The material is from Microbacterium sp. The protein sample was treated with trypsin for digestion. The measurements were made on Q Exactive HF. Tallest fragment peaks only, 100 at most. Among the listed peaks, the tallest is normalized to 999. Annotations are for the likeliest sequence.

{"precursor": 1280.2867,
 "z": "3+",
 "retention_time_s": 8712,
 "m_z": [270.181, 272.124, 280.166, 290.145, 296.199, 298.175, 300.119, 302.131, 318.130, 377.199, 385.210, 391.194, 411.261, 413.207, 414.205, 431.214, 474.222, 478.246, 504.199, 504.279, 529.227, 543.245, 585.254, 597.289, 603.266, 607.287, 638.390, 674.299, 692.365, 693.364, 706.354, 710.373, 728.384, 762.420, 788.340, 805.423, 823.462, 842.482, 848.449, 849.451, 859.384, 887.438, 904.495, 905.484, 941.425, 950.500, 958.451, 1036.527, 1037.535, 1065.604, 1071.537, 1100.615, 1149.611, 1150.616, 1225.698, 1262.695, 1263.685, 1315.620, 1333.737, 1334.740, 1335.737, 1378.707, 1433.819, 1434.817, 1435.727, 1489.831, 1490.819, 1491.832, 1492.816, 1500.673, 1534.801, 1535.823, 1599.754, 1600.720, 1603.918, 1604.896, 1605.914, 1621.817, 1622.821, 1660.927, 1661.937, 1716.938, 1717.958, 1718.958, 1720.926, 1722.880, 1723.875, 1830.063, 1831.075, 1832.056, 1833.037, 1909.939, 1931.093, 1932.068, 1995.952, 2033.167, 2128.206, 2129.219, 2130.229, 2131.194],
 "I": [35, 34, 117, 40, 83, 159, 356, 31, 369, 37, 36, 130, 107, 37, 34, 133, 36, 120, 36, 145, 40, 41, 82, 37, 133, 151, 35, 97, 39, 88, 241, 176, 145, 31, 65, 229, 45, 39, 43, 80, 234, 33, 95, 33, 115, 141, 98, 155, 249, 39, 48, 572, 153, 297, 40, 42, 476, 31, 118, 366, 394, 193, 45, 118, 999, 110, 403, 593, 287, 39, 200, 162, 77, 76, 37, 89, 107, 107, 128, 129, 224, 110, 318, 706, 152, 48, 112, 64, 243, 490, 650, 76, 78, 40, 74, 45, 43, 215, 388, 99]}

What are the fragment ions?
y3+ +MAR (377.199) | y4+ +T (478.246) | y5+ +E (607.287) | y6+ +V (706.354) | y7+ +V (805.423) | y8+ +V (904.495) | y10+ +PV (1100.615) | y11+ +Y (1263.685) | y12+ +D (1378.707) | y13+ +G (1435.727) | y14+ +V (1534.801) | y15+ +S (1621.817) | y16+ +T (1722.880) | y19+ +SGE (1995.952) | b3+ +AET (302.131) | b5+ +SD (504.199) | b6+ +V (603.266) | b7+ +A (674.299) | b8+ +N (788.340) | b9+ +A (859.384) | b10+ +V (958.451) | b11+ +L (1071.537) | b16+ (1500.673) | b17+ +V (1599.754) | b6-H2O+ (585.254) | b10-NH3+ (941.425) | internal VGD (272.124) | internal PVV (296.199) | internal VLDG (385.210) | y15+ 13C (1622.821)

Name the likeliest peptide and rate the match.
1. AETSDVANAVLDGADAVMLSGETSVGDYPVVVVETMAR, probability 99%
Looks chimeric with: STELPTVLGGLGVAILSTSSGLLTDR (2+, m/z 1279.21): y2+ (290.145) | b3+ (318.130) | y3+ (391.194) | b4+ (431.214) | y4+ (504.279) | b7+ (728.384) | y8+ (848.449) | y10+ (1036.527) | y11+ (1149.611) | y12+ (1262.695) | y13+ (1333.737) | y15+ (1489.831)